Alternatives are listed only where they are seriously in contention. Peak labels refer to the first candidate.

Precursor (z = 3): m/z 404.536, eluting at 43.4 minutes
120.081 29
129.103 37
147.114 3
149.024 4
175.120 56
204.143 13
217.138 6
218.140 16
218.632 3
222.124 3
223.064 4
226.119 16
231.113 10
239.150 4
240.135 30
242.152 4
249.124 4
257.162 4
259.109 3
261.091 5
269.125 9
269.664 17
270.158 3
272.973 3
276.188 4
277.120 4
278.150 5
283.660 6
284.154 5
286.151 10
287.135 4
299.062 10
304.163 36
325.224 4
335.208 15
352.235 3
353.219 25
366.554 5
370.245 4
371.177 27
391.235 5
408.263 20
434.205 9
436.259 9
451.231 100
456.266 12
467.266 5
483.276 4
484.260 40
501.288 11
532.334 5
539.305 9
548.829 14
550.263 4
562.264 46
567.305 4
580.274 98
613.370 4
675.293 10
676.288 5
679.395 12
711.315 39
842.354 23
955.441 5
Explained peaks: {"immonium F": 120.081, "y1": 175.120, "y3(2+)": 226.119, "b2-18": 239.150, "b2-17": 240.135, "internal EF-28": 249.124, "b2": 257.162, "internal EF-18": 259.109, "internal ME": 261.091, "internal EF": 277.120, "y2-18": 286.151, "y2-17": 287.135, "y2": 304.163, "b3-18": 352.235, "b3-17": 353.219, "b3": 370.245, "y3-17": 434.205, "y3": 451.231, "b4-18": 483.276, "b4-17": 484.260, "b4": 501.288, "y4-18": 562.264, "y4": 580.274, "y5": 711.315, "y6": 842.354, "y7": 955.441}
Peptide: QKIMMEFER (confident)
Calculated mass: 1210.5839 Da | Explained intensity: 65% | Bonds covered: 7 of 8 | Residues the ladder does not order: Q1-K2

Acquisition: Taxon: Homo sapiens. The method of fragmentation was HCD.